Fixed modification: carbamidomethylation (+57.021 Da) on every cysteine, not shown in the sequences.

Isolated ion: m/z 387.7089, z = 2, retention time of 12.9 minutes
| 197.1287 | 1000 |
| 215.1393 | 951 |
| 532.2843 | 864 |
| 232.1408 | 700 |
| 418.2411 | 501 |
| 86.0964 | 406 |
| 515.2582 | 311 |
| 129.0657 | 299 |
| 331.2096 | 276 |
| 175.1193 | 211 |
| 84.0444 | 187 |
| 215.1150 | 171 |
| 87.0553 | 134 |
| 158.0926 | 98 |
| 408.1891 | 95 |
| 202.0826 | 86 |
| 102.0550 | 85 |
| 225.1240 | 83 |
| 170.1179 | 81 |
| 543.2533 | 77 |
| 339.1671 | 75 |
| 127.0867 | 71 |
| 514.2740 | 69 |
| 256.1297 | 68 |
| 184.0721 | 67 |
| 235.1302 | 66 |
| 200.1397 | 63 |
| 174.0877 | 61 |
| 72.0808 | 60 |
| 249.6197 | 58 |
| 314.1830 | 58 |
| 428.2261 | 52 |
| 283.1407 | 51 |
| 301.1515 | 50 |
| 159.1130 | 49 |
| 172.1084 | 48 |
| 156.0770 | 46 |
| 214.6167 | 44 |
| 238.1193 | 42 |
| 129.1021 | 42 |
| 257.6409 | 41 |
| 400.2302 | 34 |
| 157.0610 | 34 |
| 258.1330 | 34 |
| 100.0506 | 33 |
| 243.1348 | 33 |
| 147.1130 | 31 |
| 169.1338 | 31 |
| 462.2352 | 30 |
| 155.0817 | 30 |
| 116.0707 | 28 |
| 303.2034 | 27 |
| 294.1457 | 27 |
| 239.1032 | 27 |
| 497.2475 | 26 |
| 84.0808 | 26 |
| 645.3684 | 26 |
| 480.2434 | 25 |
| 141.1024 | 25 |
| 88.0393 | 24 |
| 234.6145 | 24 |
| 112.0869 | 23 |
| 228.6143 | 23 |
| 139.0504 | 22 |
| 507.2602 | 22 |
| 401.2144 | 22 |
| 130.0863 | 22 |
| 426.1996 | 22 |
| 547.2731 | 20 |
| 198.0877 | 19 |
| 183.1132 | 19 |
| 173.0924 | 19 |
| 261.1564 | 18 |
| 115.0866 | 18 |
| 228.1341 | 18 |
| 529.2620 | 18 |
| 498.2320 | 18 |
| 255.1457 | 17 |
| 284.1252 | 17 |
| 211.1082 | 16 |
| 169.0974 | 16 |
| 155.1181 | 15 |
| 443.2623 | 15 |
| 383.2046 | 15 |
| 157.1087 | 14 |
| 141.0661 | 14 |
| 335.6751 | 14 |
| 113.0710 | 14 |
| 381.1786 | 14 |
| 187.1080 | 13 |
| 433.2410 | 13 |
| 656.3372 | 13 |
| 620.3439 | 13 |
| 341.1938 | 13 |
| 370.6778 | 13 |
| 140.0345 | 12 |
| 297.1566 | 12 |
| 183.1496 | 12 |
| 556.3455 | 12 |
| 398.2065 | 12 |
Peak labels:
72.08  immonium V
84.04  immonium E-H2O
86.10  immonium L/I
87.06  immonium N
102.06  a1
112.09  immonium R-NH3
157.11  y1-H2O
158.09  y1-NH3
159.11  int. SV-CO
169.10  int. SV-H2O
174.09  int. NS-CO
175.12  y1
184.07  int. NS-H2O
187.11  int. SV
200.14  int. IN-CO
202.08  int. NS
215.12  y2-NH3
215.14  a2
225.12  b2-H2O
228.13  int. IN
232.14  y2
243.13  b2
257.64  y5-H2O(2+)
258.13  y5-NH3(2+)
283.14  int. NSV-H2O
301.15  int. NSV
314.18  y3-NH3
331.21  y3
339.17  b3-H2O
400.23  y4-H2O
401.21  y4-NH3
418.24  y4
426.20  b4-H2O
514.27  y5-H2O
515.26  y5-NH3
532.28  y5
645.37  y6
Leading candidate: EINSVGR
Chance of being right: 0.99
Modified residues: none
Formula: C31H55N11O12
Monoisotopic mass: 773.4032 Da
Precursor mass error: +0.1 ppm
Intensity explained: 66%
Backbone bonds with an ion: 6 of 6
Neutral mass: 773.403 Da
Order not shown by the fragments: none

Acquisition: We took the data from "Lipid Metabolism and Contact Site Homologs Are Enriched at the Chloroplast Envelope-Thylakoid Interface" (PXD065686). Sample organism: Lathyrus oleraceus. Sample conditions: material: chloroplast membrane fraction; extract: sucrose gradient membrane fraction, in-gel tryptic digest. Proteins were cut into peptides with trypsin. The measurements were made on Orbitrap Eclipse.